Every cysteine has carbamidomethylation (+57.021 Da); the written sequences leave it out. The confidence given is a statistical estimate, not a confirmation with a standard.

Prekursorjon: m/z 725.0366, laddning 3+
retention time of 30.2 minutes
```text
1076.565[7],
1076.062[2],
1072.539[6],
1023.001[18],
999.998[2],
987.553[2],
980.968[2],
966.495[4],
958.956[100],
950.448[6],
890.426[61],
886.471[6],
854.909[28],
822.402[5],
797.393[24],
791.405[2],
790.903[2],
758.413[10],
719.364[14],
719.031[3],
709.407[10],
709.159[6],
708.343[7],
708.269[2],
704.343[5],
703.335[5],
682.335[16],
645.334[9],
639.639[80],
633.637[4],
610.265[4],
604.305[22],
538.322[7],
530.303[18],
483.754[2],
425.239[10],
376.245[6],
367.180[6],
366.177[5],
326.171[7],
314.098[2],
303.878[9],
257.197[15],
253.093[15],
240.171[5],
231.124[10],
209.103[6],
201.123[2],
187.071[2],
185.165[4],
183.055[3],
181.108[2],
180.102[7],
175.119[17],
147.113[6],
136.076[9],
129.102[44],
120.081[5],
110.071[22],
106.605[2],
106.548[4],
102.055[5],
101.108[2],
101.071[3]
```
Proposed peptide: KKHADSVAELGEQIDNLQR + a sodium ion in place of a proton (+21.982 Da) (site open)
Posterior probability: 90%
Precursor neutral mass: 2172.088 Da
Peak assignments: 958.956 y17++ | 639.639 y17+++ | 890.426 y16++ | 129.102 b2++ | 854.909 y15++ | 797.393 y14++ | 110.071 H immonium | 604.305 y10++ | 530.303 y4 | 1023.001 y18++ | 175.119 y1 | 682.335 y18+++ | 257.197 b2 | 719.364 precursor-NH3+++ | 758.413 y6 | 645.334 y5 | 708.343 b13++ | 376.245 b3-H2O | 886.471 y7 | 950.448 y17-NH3++ | 209.103 internal HA | 822.402 b15++ | 704.343 y12++ | 102.055 E immonium | 240.171 b2-NH3 | 966.495 b9 | 719.031 precursor-H2O+++ | 101.071 Q immonium | 999.998 b18++ | 187.071 internal AD | 483.754 b9++ | 101.108 a1 | 181.108 internal HA-CO

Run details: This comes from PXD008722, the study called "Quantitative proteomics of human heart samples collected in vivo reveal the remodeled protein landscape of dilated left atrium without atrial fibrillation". Source species: Homo sapiens. Proteins were digested with trypsin. Setup: Q Exactive, HCD.